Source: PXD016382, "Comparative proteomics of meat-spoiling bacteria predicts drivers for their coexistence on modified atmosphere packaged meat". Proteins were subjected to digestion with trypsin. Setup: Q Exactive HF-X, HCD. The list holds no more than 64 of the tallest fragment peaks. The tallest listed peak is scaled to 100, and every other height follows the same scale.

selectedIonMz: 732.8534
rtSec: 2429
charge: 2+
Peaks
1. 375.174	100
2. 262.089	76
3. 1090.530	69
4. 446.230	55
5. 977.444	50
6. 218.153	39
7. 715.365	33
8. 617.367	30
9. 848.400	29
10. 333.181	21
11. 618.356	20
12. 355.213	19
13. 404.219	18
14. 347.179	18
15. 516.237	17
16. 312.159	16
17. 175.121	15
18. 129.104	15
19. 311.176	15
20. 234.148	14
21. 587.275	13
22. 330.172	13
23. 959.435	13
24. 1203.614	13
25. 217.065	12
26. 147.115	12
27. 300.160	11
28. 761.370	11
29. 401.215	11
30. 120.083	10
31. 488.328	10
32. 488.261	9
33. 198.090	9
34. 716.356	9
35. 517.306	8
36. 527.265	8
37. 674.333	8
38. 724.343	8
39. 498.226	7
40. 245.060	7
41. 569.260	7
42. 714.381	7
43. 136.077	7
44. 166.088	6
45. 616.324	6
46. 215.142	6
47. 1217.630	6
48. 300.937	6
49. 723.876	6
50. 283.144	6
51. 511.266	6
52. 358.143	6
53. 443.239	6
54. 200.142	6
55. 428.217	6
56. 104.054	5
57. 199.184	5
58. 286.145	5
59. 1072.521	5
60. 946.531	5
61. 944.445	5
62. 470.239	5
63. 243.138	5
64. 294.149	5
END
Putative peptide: M[Oxidation]NIIESSFGDHAK
Probability: 0.99
Modifications: oxidation on M1; Molecular formula: C62H97N17O22S; Theoretical neutral mass: 1463.6715 Da; Share of listed intensity explained: 59%; Bonds covered: 11 of 12; Order not shown by the fragments: M1-N2
Assigned peaks: 104.054 is immonium M; 120.083 is immonium F; 129.104 is y1-H2O; 147.115 is y1; 198.090 is b2-CH4SO; 200.142 is y2-H2O; 215.142 is internal IE-CO; 218.153 is y2; 243.138 is internal IE; 245.060 is b2-NH3; 262.089 is b2; 311.176 is b3-CH4SO; 312.159 is internal IES-H2O; 330.172 is internal IES; 347.179 is a3; 355.213 is y3; 375.174 is b3; 470.239 is y4; 488.261 is b4; 527.265 is y5; 674.333 is y6; 724.343 is p-NH3^2; 761.370 is y7; 848.400 is y8; 959.435 is y9-H2O; 977.444 is y9; 1072.521 is y10-H2O; 1090.530 is y10; 1203.614 is y11